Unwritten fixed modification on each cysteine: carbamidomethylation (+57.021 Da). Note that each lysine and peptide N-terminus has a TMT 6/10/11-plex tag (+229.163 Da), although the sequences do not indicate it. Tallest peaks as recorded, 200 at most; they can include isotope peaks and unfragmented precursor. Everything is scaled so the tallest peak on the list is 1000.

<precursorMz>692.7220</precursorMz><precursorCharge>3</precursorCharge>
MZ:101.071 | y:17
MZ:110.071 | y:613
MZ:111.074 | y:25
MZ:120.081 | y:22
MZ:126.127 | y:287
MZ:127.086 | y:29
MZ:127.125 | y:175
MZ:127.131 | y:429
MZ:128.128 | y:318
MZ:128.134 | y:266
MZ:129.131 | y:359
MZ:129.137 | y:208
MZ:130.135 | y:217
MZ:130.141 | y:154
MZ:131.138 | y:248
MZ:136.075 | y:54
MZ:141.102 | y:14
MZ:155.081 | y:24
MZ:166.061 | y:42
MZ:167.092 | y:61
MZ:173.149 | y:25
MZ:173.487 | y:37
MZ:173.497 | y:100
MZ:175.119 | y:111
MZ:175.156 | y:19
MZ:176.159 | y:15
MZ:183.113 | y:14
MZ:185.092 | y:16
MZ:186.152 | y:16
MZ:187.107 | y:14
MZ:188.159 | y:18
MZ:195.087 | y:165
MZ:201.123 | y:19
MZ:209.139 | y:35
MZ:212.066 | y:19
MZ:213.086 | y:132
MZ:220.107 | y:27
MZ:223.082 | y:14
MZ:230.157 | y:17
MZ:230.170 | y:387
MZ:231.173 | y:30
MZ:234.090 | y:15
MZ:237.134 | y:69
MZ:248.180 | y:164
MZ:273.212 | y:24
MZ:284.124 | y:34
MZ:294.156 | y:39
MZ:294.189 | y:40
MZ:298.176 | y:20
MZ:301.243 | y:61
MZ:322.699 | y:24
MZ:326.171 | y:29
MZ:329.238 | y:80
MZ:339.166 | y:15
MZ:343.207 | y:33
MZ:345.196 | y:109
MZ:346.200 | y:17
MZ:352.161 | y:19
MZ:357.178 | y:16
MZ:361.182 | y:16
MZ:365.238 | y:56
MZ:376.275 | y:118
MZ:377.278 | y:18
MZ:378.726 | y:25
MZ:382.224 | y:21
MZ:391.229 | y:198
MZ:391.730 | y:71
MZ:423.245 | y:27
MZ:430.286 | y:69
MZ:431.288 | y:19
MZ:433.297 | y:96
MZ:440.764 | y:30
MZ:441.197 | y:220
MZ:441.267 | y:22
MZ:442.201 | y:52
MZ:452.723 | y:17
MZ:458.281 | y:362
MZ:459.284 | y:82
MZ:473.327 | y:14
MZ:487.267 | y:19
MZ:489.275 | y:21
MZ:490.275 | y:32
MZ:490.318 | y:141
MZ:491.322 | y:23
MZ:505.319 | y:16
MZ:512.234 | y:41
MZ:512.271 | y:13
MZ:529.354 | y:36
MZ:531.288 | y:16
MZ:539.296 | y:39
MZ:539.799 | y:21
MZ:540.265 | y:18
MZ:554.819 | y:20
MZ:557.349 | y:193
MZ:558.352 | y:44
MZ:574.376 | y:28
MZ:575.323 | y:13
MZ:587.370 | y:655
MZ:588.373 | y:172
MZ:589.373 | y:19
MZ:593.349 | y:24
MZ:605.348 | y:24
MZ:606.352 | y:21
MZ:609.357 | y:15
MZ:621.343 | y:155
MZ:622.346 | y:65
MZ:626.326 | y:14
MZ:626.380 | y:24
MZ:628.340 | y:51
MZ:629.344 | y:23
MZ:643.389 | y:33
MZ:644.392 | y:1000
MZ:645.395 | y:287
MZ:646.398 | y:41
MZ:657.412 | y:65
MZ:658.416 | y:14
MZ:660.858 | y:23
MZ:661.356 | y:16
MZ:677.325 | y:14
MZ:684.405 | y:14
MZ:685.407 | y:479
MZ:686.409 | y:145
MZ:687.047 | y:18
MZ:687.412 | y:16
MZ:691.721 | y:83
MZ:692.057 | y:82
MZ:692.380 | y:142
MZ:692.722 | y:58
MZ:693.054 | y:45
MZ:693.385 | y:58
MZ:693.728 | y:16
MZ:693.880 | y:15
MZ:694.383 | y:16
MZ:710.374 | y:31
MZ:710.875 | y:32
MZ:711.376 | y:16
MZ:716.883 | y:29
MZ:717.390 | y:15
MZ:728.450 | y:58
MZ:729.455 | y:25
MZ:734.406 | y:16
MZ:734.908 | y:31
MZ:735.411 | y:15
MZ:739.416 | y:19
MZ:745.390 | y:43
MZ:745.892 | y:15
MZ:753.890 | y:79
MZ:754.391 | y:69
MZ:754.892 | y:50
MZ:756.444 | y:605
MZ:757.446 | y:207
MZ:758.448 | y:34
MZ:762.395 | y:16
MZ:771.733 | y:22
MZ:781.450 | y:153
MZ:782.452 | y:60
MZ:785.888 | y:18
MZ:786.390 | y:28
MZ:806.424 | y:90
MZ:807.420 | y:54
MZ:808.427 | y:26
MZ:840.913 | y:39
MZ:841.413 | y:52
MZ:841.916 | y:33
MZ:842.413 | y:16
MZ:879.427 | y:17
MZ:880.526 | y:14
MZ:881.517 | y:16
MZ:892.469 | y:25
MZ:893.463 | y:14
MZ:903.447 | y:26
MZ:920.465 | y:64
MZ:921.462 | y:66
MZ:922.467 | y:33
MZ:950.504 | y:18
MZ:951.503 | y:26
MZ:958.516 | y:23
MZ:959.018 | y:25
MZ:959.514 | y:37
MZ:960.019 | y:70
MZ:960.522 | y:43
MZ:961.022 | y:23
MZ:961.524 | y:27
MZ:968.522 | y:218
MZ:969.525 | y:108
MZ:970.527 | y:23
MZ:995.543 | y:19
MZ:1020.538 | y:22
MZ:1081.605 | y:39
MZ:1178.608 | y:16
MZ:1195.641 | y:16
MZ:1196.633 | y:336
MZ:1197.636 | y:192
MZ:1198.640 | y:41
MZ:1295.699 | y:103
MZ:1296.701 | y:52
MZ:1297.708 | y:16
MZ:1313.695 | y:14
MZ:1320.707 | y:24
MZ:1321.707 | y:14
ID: VEVQAPDIDVHGPGGK
Probability: 99%
Precursor mass error: +1.2 ppm; Explained intensity: 77%; Observed mass: 2075.144 Da; Order not fixed by the main ion series: P6-D7
Ion assignments: 101.07 [Imm-Q] | 110.07 [Imm-H] | 111.07 [Imm-H isotope] | 126.13 [tag reporter] | 127.09 [int. GP-CO] | 127.13 [tag reporter] | 127.13 [tag reporter] | 128.13 [tag reporter] | 128.13 [tag reporter] | 129.13 [tag reporter] | 129.14 [tag reporter] | 130.14 [tag reporter] | 130.14 [tag reporter] | 131.14 [tag reporter] | 155.08 [int. GP] | 167.09 [int. HG-CO] | 185.09 [int. PD-CO] | 195.09 [int. HG] | 209.14 [int. VH-CO] | 213.09 [int. PD] | 230.17 [intact tag] | 231.17 [intact tag isotope] | 237.13 [int. VH] | 284.12 [int. APD] | 294.16 [int. VHG] | 294.19 [y4 2+] | 301.24 [a1] | 322.70 [y5 2+] | 326.17 [int. PDI] | 329.24 [b1] | 339.17 [int. EVQ-H2O] | 352.16 [int. DVH] | 357.18 [int. EVQ] | 376.28 [y1] | 377.28 [y1 isotope] | 391.23 [y6 2+] | 391.73 [y6 2+ isotope] | 430.29 [a2] | 431.29 [a2 isotope] | 433.30 [y2] | 440.76 [y7 2+] | 441.20 [int. PDID] | 441.27 [y7 2+ isotope] | 442.20 [int. PDID isotope] | 458.28 [b2] | 459.28 [b2 isotope] | 489.28 [y8-H2O 2+] | 490.32 [y3] | 491.32 [y3 isotope] | 529.35 [a3] | 540.27 [int. PDIDV] | 554.82 [y9 2+] | 557.35 [b3] | 558.35 [b3 isotope] | 587.37 [y4] | 588.37 [y4 isotope] | 589.37 [y4 2nd isotope] | 644.39 [y5] | 645.40 [y5 isotope] | 646.40 [y5 2nd isotope] | 657.41 [a4] | 658.42 [a4 isotope] | 660.86 [y11 2+] | 661.36 [y11 2+ isotope] | 677.33 [int. PDIDVH] | 685.41 [b4] | 686.41 [b4 isotope] | 687.05 [precursor-NH3 3+] | 687.41 [b4 2nd isotope] | 692.72 [precursor 3+] | 693.05 [precursor 3+ isotope] | 693.39 [precursor 3+ 2nd isotope] | 716.88 [b11 2+] | 717.39 [b11 2+ isotope] | 728.45 [a5] | 729.46 [a5 isotope] | 739.42 [b5-NH3] | 745.39 [b12 2+] | 745.89 [b12 2+ isotope] | 756.44 [b5] | 757.45 [b5 isotope] | 758.45 [b5 2nd isotope] | 781.45 [y6] | 782.45 [y6 isotope] | 880.53 [y7] | 950.50 [b7-H2O] | 951.50 [b7-NH3] | 968.52 [b7] | 969.53 [b7 isotope] | 970.53 [b7 2nd isotope] | 995.54 [y8] | 1081.61 [b8] | 1196.63 [b9] | 1197.64 [b9 isotope] | 1198.64 [b9 2nd isotope] | 1295.70 [b10] | 1296.70 [b10 isotope] | 1297.71 [b10 2nd isotope] | 1320.71 [y11] | 1321.71 [y11 isotope]

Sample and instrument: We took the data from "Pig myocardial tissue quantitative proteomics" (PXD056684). The sample was prepared from Sus scrofa domesticus. The sample: strain: Large White; material: myocardial tissue. Protease for the digest: trypsin. Spectra were recorded on Orbitrap Fusion using HCD fragmentation.